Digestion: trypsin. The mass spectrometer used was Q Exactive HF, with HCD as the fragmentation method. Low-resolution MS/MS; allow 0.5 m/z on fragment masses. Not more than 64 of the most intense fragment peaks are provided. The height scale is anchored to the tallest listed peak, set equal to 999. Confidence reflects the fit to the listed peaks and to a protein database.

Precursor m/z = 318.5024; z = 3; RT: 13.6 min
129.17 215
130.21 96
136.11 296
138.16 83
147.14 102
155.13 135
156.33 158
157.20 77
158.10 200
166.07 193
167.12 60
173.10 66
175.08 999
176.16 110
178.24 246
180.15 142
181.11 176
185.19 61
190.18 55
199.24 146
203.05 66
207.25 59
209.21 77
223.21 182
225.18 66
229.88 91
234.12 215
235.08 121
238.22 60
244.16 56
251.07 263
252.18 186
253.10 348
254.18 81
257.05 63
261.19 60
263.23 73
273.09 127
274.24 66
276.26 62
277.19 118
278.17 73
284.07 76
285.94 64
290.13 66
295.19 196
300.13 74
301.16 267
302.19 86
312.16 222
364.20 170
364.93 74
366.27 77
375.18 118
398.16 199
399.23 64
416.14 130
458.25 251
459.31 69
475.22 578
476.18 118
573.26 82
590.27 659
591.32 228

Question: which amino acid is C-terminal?
Arginine, written R.

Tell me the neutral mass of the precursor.
Computed: 952.485 Da. Method: (m/z − 1.00728) × 3.

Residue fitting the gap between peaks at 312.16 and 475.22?
Observed difference: 163.06. Matching residue: tyrosine (Y). Residue mass: 163.06.

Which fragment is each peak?
175.08 y1 +R
312.16 y2 +H
475.22 y3 +Y
590.27 y4 +D
158.10 y1-NH3
458.25 y3-NH3
209.21 b2-H2O
364.20 b3 or y5²⁺
136.11 immonium Y
459.31 y3-NH3 iso1
476.18 y3 iso1
591.32 y4 iso1

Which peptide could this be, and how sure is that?
LLHDYHR
Assignment confidence: high, 90%

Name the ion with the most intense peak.
The ion at m/z 175.08 is y1, corresponding to the last residue (R), charge 1+.

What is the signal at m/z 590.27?
The signal at m/z 590.27 corresponds to y4, namely the last 4 residues (DYHR), charge 1+.

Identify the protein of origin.
TBC1 domain family member 1 (TBC1D1, Q86TI0), residues 943 to 949 (not unique: other genes encoding it, 1).

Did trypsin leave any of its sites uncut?
No missed cleavages.